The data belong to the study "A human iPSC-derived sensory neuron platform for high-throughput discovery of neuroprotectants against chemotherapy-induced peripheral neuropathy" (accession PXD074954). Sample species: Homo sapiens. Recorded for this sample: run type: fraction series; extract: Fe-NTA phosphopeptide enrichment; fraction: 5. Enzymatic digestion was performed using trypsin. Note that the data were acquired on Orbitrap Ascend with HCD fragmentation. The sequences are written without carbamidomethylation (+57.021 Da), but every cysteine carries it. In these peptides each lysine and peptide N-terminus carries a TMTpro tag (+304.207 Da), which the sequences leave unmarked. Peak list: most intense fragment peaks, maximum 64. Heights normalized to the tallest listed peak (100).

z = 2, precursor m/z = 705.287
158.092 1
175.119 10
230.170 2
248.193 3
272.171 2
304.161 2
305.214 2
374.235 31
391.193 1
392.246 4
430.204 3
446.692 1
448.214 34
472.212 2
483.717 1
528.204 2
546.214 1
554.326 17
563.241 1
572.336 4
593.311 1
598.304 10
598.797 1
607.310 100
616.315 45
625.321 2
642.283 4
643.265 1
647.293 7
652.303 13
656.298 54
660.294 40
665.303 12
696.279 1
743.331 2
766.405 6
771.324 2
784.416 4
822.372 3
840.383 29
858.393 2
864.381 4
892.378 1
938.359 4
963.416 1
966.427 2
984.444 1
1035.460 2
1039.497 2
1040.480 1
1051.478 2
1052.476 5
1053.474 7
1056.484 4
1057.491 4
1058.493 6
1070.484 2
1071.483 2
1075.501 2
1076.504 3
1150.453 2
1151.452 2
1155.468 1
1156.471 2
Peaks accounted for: 175.119 = y1 +R, 304.161 = y2 +E, 391.193 = y3 +S, 448.214 = y4 +G, 563.241 = y5 +D, 660.294 = y6 +P, 938.359 = y8 +PT[Phospho], 472.212 = b1 +S[Phospho], 158.092 = y1-NH3, 430.204 = y4-H2O, 546.214 = y5-NH3, 642.283 = y6-H2O, 643.265 = y6-NH3, 743.331 = y7-H3PO4, 840.383 = y8-H3PO4, 652.303 = b3-H3PO4, 864.381 = b5-H3PO4, 656.298 = precursor-H3PO4^2, 696.279 = precursor-H2O^2, 305.214 = intact tag
Candidate peptides: {"S[Phospho]PT[Phospho]PDGSER": "99%"}
Formula: C45[13C]7H87N13[15N]2O26P2
Share of listed intensity explained: 40%
Bond coverage: 7 of 8
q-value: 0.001
Source protein: YTH domain-containing protein 1 (YTHDC1, Q96MU7)
Position in protein: 146-154
Taxon: Homo sapiens
Measured neutral mass: 1408.559 Da